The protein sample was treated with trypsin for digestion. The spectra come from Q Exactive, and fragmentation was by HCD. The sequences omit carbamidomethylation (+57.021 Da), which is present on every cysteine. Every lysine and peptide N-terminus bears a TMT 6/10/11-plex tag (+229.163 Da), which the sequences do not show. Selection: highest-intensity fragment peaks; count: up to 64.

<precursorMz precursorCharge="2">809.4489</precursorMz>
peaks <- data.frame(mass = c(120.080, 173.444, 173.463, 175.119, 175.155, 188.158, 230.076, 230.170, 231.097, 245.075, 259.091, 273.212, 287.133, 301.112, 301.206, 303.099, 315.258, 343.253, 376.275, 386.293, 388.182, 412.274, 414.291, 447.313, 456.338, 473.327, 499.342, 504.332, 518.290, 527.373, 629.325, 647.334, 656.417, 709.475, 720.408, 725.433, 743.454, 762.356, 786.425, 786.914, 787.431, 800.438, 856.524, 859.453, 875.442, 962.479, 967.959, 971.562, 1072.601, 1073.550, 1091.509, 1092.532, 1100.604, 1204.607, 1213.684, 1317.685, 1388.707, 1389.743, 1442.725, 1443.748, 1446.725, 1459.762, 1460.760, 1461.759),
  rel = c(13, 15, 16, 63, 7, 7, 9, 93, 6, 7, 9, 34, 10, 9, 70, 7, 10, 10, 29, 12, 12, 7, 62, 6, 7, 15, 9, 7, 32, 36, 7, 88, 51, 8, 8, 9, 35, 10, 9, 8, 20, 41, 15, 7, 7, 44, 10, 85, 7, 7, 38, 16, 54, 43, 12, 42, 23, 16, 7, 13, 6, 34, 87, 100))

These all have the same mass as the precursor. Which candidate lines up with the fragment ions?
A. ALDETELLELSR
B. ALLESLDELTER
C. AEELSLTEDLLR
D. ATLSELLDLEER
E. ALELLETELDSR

The answer is B.

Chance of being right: 0.99
Peak labels: 175.12 is y1 | 230.17 is tag ion | 231.10 is int TE | 245.08 is int DE | 273.21 is a1 | 287.13 is y2-NH3 | 301.21 is b1 | 386.29 is a2 | 388.18 is y3-NH3 | 414.29 is b2 | 518.29 is y4 | 527.37 is b3 | 629.33 is y5-H2O | 647.33 is y5 | 656.42 is b4 | 725.43 is b5-H2O | 743.45 is b5 | 762.36 is y6 | 800.44 is precursor-H2O²⁺ | 856.52 is b6 | 875.44 is y7 | 962.48 is y8 | 971.56 is b7 | 1072.60 is a8 | 1091.51 is y9 | 1100.60 is b8 | 1204.61 is y10 | 1213.68 is b9 | 1317.69 is y11